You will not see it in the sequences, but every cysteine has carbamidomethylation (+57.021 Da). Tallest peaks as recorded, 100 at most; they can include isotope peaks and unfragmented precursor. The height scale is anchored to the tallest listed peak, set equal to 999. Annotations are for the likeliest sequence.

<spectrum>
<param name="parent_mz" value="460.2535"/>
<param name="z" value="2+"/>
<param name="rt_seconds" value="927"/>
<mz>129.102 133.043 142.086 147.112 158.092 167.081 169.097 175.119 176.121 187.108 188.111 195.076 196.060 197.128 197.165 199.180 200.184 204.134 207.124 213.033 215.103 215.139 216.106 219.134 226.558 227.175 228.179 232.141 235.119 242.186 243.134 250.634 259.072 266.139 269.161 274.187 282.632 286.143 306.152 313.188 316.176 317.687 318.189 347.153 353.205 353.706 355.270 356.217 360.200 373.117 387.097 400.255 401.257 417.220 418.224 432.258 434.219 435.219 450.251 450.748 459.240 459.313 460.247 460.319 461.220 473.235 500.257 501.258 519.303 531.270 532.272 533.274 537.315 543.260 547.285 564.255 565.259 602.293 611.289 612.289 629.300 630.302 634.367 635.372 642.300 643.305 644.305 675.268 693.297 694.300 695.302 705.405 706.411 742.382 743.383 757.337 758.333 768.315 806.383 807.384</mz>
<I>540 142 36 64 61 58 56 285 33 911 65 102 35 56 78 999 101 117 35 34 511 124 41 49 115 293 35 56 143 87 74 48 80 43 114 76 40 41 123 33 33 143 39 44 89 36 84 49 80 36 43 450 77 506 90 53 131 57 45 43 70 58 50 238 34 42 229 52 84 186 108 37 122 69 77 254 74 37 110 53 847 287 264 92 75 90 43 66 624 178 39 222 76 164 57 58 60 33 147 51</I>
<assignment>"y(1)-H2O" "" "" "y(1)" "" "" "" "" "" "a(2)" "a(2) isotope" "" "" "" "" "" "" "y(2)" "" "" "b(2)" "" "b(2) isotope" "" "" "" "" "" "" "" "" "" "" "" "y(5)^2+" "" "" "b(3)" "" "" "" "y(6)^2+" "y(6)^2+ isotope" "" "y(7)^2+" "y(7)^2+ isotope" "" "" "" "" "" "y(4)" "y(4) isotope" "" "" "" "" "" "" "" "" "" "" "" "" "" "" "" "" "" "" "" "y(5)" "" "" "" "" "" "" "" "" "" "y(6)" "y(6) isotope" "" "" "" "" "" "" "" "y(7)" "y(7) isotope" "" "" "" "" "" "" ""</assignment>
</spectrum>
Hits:
1) DVAPHPVGK: 99%
PTMs: none
Theoretical neutral mass: 918.4923 Da
Matched intensity: 30%
Bonds covered: 6 of 8
Organism: Fervidobacterium changbaicum
Measured neutral mass: 918.492 Da
Peptide ends: one end was not made by the enzyme
Order not shown by the fragments: D1-V2, P6-V7

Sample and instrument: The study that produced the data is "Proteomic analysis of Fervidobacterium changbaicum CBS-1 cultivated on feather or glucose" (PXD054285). Derived from Fervidobacterium changbaicum. Sample conditions: strain: CBS-1; genome: CP026721. Digest: trypsin. The data come from Orbitrap Exploris 480.